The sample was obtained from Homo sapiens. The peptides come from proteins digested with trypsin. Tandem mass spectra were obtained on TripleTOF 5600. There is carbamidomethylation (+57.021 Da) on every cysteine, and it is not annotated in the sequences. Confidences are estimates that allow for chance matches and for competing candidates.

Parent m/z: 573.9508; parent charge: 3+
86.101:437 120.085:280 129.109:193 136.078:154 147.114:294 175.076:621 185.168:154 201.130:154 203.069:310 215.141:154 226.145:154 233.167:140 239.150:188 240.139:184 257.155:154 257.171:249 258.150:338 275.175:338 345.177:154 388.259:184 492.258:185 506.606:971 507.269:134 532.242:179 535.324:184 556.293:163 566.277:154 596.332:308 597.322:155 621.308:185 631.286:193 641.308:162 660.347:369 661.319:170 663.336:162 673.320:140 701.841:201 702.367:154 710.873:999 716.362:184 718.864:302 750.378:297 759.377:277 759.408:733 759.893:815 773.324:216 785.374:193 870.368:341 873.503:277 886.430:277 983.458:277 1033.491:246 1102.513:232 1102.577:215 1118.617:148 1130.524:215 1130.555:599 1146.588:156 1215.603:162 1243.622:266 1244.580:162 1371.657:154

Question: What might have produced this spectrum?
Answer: DSPTQEREELFIQK
Match probability: 0.99

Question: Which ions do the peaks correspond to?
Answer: 147.11 -> y1+, 175.08 -> a2+, 203.07 -> b2+, 258.15 -> y2-NH3+, 275.18 -> y2+, 388.26 -> y3+, 506.61 -> y12+++, 535.32 -> y4+, 596.33 -> y9++, 660.35 -> y10++, 702.37 -> y11-NH3++, 710.87 -> y11++, 759.41 -> y12++